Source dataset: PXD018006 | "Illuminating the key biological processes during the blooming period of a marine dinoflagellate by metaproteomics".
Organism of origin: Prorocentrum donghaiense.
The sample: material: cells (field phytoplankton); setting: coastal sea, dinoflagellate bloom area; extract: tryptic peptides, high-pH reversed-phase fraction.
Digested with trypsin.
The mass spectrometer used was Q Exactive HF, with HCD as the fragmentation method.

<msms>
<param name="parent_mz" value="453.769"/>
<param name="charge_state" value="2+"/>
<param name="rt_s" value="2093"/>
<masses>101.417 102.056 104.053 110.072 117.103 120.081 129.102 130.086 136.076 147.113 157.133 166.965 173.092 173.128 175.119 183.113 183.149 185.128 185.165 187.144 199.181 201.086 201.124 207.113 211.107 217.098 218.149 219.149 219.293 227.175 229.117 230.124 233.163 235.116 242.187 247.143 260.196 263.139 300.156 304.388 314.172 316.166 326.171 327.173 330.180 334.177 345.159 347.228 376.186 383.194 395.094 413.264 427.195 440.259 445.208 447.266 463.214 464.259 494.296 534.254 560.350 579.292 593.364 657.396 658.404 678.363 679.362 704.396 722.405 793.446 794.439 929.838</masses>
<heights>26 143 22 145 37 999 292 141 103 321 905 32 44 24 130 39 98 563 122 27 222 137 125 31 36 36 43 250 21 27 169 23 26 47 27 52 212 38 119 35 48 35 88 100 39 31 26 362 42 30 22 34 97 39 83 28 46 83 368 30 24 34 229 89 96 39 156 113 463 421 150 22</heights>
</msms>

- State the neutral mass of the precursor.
  With 1.00728 as the proton mass, (m/z − 1.00728) × 2 = 905.523 Da.

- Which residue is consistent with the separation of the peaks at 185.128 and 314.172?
  The step is 129.044; glutamate (E) has residue mass 129.043 and matches it.

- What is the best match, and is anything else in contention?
  LAEVFSLK (near certain)

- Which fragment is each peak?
  120.081 [immonium F], 157.133 [a2], 185.128 [b2], 722.405 [y6], 793.446 [y7], 494.296 [y4], 347.228 [y3], 147.113 [y1], 129.102 [y1-18], 219.149 [int(VF-28)], 593.364 [y5], 260.196 [y2], 229.117 [int(EV)], 102.056 [immonium E], 130.086 [y1-17], 201.086 [int(AE)], 201.124 [int(SL)], 300.156 [int(AEV)], 704.396 [y6-18], 247.143 [int(VF)], 314.172 [b3], 463.214 [int(EVFS)], 173.092 [int(AE-28)], 376.186 [int(EVF)], 183.113 [int(SL-18)], 211.107 [int(EV-18)], 316.166 [int(VFS-18)], 334.177 [int(VFS)], 242.187 [y2-18], 173.128 [int(SL-28)]